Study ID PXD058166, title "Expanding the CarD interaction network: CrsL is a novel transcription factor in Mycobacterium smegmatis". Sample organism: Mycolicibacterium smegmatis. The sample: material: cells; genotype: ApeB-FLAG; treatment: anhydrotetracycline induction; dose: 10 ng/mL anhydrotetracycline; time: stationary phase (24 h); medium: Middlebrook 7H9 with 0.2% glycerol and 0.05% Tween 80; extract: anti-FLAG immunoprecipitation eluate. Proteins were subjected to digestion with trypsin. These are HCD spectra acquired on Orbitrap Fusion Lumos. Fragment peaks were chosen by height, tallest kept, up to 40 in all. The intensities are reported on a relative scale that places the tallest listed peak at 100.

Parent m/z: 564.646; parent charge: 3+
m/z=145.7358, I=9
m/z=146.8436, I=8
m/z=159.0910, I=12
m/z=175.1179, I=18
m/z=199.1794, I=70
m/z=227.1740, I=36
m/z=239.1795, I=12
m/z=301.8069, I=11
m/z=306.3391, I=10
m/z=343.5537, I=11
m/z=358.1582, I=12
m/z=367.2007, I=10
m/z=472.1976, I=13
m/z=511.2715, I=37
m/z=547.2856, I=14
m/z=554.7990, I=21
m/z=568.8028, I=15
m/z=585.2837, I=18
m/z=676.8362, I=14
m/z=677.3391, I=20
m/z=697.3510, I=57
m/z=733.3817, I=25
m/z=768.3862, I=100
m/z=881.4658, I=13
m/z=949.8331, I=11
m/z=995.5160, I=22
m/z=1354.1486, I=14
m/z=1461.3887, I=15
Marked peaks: 159.0910 [imm W]; 175.1179 [y1]; 199.1794 [a2]; 227.1740 [b2]; 358.1582 [internal LED]; 511.2715 [y4]; 554.7990 [y9^2]; 676.8362 [y11^2]; 677.3391 [y11^2 iso1]; 697.3510 [y5]; 733.3817 [y12^2]; 768.3862 [y6]; 881.4658 [y7]; 995.5160 [y8]
Call: ILLEDLNIAWAQHR
Estimated probability: 0.99
Molecular formula: C77H122N22O21
Calculated monoisotopic mass: 1690.9155 Da
Backbone bonds with an ion: 9 of 13
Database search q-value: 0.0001
Neutral mass: 1690.916 Da
Order taken from the database: E4-D5, A11-H13